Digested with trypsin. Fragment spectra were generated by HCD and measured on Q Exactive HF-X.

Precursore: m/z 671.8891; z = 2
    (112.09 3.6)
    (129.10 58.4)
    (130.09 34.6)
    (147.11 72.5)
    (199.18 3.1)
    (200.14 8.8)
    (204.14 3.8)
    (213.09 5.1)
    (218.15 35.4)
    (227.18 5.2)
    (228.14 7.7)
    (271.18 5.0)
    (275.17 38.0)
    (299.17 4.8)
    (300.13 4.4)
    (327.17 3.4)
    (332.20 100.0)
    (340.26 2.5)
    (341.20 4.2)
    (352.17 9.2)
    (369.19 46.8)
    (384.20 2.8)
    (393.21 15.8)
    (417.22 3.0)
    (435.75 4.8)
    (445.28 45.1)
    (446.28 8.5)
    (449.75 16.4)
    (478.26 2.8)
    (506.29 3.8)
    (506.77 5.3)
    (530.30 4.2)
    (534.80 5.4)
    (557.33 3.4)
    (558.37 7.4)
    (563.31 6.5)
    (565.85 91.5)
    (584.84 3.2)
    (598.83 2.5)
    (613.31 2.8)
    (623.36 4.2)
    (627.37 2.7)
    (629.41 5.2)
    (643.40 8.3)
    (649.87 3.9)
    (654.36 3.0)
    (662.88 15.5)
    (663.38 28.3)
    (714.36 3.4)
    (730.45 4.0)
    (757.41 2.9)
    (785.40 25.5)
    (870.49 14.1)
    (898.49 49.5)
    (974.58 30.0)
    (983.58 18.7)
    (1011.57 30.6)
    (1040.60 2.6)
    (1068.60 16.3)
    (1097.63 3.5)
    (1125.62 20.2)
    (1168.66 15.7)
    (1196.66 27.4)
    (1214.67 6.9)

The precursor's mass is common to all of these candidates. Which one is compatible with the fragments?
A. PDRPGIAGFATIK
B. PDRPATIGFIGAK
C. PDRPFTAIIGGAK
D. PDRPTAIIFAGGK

Pick C, PDRPFTAIIGGAK.

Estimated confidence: secure, 99%
Peak assignments:
112.09 → imm. R-17
129.10 → y1-18
130.09 → y1-17
147.11 → y1
199.18 → int(II-28)
200.14 → y2-18
213.09 → b2
218.15 → y2
227.18 → int(II)
228.14 → int(IGG)
275.17 → y3
299.17 → int(IGGA)
332.20 → y4
341.20 → a3
352.17 → b3-17
369.19 → b3
384.20 → b7-18^2
393.21 → b7^2
417.22 → int(PFTA)
445.28 → y5
449.75 → b8^2
506.29 → b9^2
530.30 → int(PFTAI)
534.80 → b10^2
557.33 → y11-17^2
558.37 → y6
563.31 → b11^2
565.85 → y11^2
598.83 → b12^2
613.31 → b5
623.36 → y12^2
629.41 → y7
662.88 → parent-18^2
663.38 → parent-17^2
714.36 → b6
730.45 → y8
757.41 → a7
785.40 → b7
870.49 → a8
898.49 → b8
974.58 → y10
983.58 → a9
1011.57 → b9
1040.60 → a10
1068.60 → b10
1097.63 → a11
1125.62 → b11
1168.66 → a12
1196.66 → b12